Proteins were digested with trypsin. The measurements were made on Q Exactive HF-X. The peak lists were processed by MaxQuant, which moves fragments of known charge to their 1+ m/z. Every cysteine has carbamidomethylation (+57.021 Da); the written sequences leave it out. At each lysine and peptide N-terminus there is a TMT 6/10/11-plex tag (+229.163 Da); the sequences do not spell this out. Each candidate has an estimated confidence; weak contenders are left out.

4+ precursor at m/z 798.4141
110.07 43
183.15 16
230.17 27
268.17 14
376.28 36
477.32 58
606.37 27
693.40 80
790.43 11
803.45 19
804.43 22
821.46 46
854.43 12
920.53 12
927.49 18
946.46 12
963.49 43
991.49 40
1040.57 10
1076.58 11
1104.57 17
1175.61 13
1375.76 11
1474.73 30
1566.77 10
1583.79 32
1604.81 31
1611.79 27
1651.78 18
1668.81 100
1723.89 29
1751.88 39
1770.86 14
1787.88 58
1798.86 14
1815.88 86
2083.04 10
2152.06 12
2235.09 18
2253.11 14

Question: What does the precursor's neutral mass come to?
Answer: From (m/z − 1.00728) × 4 we get 3189.627 Da.

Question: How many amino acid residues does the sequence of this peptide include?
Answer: 25 residues long.

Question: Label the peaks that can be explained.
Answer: y1 +K = 376.28, y2 +T = 477.32, y3 +E = 606.37, y4 +S = 693.40, y5 +Q = 821.46, y6 +V = 920.53, y11 = 1375.76, y13^2 +GF = 790.43, b5 = 854.43, b6 +H = 991.49, b7 +L = 1104.57, b8 +A = 1175.61, b11 +GQN = 1474.73, b12 +H = 1611.79, b13 +G = 1668.81, b14 +F = 1815.88, b17 +PLG = 2083.04, y5-H2O = 803.45, y5-NH3 = 804.43, b6-CH4SO = 927.49, b7-CH4SO = 1040.57, b13-CH4SO = 1604.81, b13-NH3 = 1651.78, b14-CH4SO = 1751.88, b14-NH3 = 1798.86, b18-H2O = 2152.06, b19-H2O = 2253.11, a6 = 963.49, a7 = 1076.58, a12 = 1583.79, a14 = 1787.88, int. PLG = 268.17, Imm-H = 110.07, tag ion = 230.17

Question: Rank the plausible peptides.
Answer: SYLM[+15.9949]NHLAGQNHGFPLGSTVQSETK - 0.99

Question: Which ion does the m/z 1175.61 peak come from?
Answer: You are looking at b8 at m/z 1175.61, which corresponds to the first 8 residues (SYLMNHLA), charge 1+.

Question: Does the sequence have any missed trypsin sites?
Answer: No.

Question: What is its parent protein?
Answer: Guanylate-binding protein 6 (GBP6, Q6ZN66), residues 52 to 76.

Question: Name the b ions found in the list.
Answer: b5, b6, b7, b8, b11, b12, b13, b14 and b17.